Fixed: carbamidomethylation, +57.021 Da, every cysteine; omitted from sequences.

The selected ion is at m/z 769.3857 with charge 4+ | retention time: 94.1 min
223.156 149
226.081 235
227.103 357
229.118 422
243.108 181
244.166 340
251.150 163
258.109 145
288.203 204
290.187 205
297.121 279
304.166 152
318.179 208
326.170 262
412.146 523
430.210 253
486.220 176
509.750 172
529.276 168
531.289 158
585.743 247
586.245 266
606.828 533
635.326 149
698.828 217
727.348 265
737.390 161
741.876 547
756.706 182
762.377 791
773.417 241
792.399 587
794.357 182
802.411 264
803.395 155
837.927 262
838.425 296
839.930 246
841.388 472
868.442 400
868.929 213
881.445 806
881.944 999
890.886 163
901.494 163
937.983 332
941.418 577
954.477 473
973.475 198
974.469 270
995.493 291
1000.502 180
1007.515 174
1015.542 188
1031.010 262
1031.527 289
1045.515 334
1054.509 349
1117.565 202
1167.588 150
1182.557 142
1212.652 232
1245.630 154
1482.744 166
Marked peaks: 792.399 b8 | 741.876 y15^2+ | 954.477 y10 | 841.388 y9 | 586.245 b11^2+ iso1 | 727.348 y8 | 430.210 int. PAFN | 585.743 b11^2+ | 839.930 y17^2+ | 698.828 b13^2+ | 318.179 y3 | 1117.565 b21^2+ | 243.108 int. AGN | 529.276 int. PAFNV | 1482.744 y15 | 251.150 b2 | 1167.588 y12 | 223.156 a2
Putative peptide: HIADLAGNPEVILPVPAFNVINGGSHAGNK, carrying an iron(III) ion in place of three protons (+52.911 Da) at an undetermined site
Posterior probability: 40%
Close rivals: nothing close
Precursor neutral mass: 3073.514 Da

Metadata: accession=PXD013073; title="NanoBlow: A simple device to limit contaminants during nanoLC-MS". Biological source: Mus musculus. The protease here was trypsin. Spectra were recorded on Q Exactive using HCD fragmentation.